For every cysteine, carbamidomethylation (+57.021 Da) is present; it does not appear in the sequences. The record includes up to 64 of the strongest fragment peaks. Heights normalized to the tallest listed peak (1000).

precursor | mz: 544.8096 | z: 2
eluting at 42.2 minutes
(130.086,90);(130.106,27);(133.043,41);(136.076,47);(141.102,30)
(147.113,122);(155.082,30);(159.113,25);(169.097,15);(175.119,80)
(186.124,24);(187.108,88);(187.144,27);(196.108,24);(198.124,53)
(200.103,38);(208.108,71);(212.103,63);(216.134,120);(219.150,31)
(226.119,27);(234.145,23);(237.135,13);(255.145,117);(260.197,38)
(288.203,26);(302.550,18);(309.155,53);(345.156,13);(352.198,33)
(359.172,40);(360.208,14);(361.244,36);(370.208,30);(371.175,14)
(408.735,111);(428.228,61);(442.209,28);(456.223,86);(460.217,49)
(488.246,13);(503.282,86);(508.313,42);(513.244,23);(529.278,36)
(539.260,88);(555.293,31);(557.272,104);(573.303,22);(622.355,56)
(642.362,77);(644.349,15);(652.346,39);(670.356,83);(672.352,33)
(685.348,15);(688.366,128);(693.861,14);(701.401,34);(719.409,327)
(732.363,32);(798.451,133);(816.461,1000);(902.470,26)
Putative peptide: GSKPPNFTLK (almost certain, 99%)
Mass error: +1.9 ppm
Explained intensity: 66%
Bond coverage: 7 of 9
Protein match: Peroxiredoxin Q, chloroplastic (KK1_004085, A0A151SSQ1)
Protein's organism: Cajanus cajan
Observed mass: 1087.605 Da
Order taken from the database: G1-K3
Peak assignments:
- y1, 147.11
- y2, 260.20
- y3, 361.24
- y4, 508.31
- y5, 622.36
- y6, 719.41
- y6²⁺, 360.21
- y7, 816.46
- y7²⁺, 408.74
- b4, 370.21
- y1-NH3, 130.09
- y6-H2O, 701.40
- y7-H2O, 798.45
- b3-H2O, 255.15
- b4-H2O, 352.20
- SK-H2O internal, 198.12
- PN internal, 212.10
- SK internal, 216.13
- PPN internal, 309.16
- PNF internal, 359.17
- PPNF internal, 456.22
- PNFT internal, 460.22
- PPNFT internal, 557.27
- PNFTL internal, 573.30
- PPNFTL internal, 670.36

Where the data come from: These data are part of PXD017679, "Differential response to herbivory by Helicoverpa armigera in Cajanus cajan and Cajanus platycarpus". Organism: Cajanus cajan. The sample: material: leaf. The peptides result from digestion with trypsin. The data come from Q Exactive HF.